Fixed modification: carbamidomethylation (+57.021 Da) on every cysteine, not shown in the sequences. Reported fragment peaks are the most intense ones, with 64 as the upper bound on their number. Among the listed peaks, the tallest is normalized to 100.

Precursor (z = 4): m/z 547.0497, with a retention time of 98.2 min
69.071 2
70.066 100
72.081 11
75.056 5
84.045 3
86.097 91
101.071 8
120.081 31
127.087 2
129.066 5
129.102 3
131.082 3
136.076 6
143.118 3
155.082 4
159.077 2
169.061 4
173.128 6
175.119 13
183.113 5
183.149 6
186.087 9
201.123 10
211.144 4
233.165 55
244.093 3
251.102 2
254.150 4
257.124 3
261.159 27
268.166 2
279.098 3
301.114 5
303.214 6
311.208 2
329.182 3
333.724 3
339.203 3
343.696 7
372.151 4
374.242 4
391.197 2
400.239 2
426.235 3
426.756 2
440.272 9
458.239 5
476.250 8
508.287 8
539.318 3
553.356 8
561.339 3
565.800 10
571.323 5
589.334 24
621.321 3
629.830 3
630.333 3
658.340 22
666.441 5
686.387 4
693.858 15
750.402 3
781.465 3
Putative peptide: FIISAGPLAGQDYADILHKR
Probability: 99%
PTMs: none
Formula: C100H157N27O28
Calculated mass: 2184.1691 Da
Cleavages seen: 16 of 19
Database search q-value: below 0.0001
Species: Cryptococcus neoformans
Neutral mass: 2184.170 Da
Order not fixed by the main ion series: F1-I2, S4-G6
Peak identities:
m/z 70.066: imm P
m/z 84.045: imm Q-NH3
m/z 86.097: imm L/I
m/z 101.071: imm Q
m/z 120.081: imm F
m/z 127.087: GP-CO internal
m/z 129.066: AG internal
m/z 131.082: SA-CO internal
m/z 136.076: imm Y
m/z 155.082: GP internal
m/z 159.077: SA internal
m/z 173.128: IS-CO internal
m/z 175.119: y(1)+
m/z 183.113: IS-H2O internal
m/z 183.149: PL-CO internal
m/z 186.087: GQ internal
m/z 201.123: IS internal
m/z 211.144: PL internal
m/z 233.165: a(2)+
m/z 244.093: QD internal
m/z 251.102: DY-CO internal
m/z 257.124: AGQ internal
m/z 261.159: b(2)+
m/z 268.166: GPL internal
m/z 279.098: DY internal
m/z 301.114: GQD internal
m/z 303.214: y(2)+
m/z 329.182: ISAG internal
m/z 333.724: y(5)++
m/z 339.203: AGPL internal
m/z 372.151: AGQD internal
m/z 374.242: b(3)+
m/z 426.756: y(7)++
m/z 440.272: y(3)+
m/z 508.287: y(8)++
m/z 553.356: y(4)+
m/z 561.339: a(6)+
m/z 565.800: y(9)++
m/z 571.323: b(6)-H2O+
m/z 589.334: b(6)+
m/z 621.321: y(10)-NH3++
m/z 629.830: y(10)++
m/z 630.333: y(10)++ isotope
m/z 658.340: y(11)++
m/z 666.441: y(5)+
m/z 686.387: b(7)+
m/z 693.858: y(12)++
m/z 750.402: y(13)++
m/z 781.465: y(6)+

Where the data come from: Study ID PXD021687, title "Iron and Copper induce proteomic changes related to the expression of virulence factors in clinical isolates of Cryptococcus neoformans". Sample species: Cryptococcus neoformans VNI. Sample conditions: strain: clinical isolate 2807 (VNI); material: cytoplasmic protein extract of yeast cells; medium: minimal medium. Digestion protease: trypsin. Acquisition was done on Q Exactive HF.